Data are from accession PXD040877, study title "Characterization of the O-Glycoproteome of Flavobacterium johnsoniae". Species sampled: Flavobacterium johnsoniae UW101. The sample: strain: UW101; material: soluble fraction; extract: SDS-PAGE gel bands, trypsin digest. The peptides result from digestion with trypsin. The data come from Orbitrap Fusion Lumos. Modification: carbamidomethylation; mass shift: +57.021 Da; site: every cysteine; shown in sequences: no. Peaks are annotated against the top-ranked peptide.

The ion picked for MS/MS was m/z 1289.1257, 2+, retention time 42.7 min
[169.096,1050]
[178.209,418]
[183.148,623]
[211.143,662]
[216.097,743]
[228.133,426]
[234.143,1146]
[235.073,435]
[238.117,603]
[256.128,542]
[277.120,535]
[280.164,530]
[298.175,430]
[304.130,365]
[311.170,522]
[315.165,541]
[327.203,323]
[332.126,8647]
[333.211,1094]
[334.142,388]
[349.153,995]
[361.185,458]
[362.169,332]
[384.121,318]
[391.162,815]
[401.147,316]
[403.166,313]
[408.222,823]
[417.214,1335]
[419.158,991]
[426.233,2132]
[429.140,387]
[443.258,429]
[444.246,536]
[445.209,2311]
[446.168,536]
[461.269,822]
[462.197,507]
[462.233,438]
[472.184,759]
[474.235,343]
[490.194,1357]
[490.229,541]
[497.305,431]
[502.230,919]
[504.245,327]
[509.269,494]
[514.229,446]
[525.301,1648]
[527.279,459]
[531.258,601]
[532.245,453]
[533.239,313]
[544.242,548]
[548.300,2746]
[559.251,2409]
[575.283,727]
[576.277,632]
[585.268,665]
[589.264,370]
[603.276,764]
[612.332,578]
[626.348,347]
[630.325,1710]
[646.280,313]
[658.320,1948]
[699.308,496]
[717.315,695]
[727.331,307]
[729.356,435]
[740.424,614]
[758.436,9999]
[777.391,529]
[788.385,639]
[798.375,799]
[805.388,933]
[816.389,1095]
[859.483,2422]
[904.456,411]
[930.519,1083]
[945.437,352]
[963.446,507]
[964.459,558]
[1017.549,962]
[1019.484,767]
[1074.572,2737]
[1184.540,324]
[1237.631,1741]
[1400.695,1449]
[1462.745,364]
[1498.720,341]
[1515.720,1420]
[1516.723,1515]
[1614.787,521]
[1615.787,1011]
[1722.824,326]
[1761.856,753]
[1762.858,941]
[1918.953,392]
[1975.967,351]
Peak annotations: 234.14 [y2] | 333.21 [y3] | 461.27 [y4] | 548.30 [y5] | 758.44 [y7] | 859.48 [y8] | 930.52 [y9] | 1017.55 [y10] | 1074.57 [y11] | 1237.63 [y12] | 1400.70 [y13] | 1515.72 [y14] | 1614.79 [y15] | 1761.86 [y16] | 256.13 [b3] | 490.19 [b5] | 603.28 [b6] | 717.32 [b8] | 816.39 [b9] | 963.45 [b10] | 443.26 [y4-H2O] | 444.25 [y4-NH3] | 740.42 [y7-H2O] | 238.12 [b3-H2O] | 472.18 [b5-H2O] | 585.27 [b6-H2O] | 699.31 [b8-H2O] | 798.38 [b9-H2O] | 945.44 [b10-H2O] | 228.13 [a3] | 462.20 [a5] | 575.28 [a6] | 169.10 [PA internal] | 183.15 [PL-CO internal] | 211.14 [PL internal] | 216.10 [SQ internal] | 235.07 [AM(diox) internal] | 277.12 [M(diox)L internal] | 280.16 [PLS-H2O internal] | 298.18 [PLS internal] | 315.17 [SQV internal] | 327.20 [LGGV internal] | 332.13 [PAM(diox) internal] | 334.14 [M(diox)LG internal] | 361.19 [GGVF internal] | 362.17 [FVD internal] | 391.16 [M(diox)LGG internal] | 419.16 [SPAM(diox) internal] | 426.23 [PLSQ internal] | 445.21 [PAM(diox)L internal] | 502.23 [PAM(diox)LG internal] | 525.30 [PLSQV internal] | 559.25 [PAM(diox)LGG internal] | 612.33 [PLSQVS internal] | 1516.72 [y14 isotope] | 1615.79 [y15 isotope] | 1762.86 [y16 isotope]
Candidate: ASPAM(diox)LGGVFVDYYGSATPLSQVSK (85%)
Calculated mass: 2576.2469 Da
Precursor mass error: -3.9 ppm
Protein's organism: Flavobacterium johnsoniae
Measured neutral mass: 2576.237 Da